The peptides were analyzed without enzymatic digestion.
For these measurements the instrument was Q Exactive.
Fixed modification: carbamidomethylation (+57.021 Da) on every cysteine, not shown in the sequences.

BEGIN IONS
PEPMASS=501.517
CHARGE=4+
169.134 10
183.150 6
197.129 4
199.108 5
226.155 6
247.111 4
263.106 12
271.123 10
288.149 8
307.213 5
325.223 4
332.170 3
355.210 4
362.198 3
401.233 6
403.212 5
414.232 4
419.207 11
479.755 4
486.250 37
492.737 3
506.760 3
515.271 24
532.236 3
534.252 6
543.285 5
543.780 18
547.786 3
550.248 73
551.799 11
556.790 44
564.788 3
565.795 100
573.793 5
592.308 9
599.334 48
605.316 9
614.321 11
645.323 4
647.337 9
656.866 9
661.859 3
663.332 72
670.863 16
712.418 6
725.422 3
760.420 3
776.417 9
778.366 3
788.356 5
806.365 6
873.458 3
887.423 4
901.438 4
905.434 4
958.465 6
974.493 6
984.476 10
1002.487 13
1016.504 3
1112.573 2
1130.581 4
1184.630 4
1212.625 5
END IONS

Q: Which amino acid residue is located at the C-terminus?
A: M (methionine).

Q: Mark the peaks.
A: {"263.106": "y2", "419.207": "y3", "550.248": "y4", "663.332": "y5", "332.170": "y5++", "776.417": "y6", "226.155": "b2", "325.223": "b3", "414.232": "b7++", "479.755": "b8++", "515.271": "b9++", "1130.581": "b10", "565.795": "b10++", "614.321": "b11++", "670.863": "b12++", "199.108": "y2-CH4SO", "355.210": "y3-CH4SO", "486.250": "y4-CH4SO", "532.236": "y4-H2O", "599.334": "y5-CH4SO", "712.418": "y6-CH4SO", "307.213": "b3-H2O", "506.760": "b9-NH3++", "1112.573": "b10-H2O", "556.790": "b10-H2O++", "605.316": "b11-H2O++", "661.859": "b12-H2O++", "169.134": "int PV-CO", "197.129": "int PV", "288.149": "int MR", "401.233": "int LMR"}

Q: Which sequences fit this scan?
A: KPVSQMRMATPLLMRPM[Oxidation], 0.90; else KPVSQMRMATPLLM[Oxidation]RPM, 0.05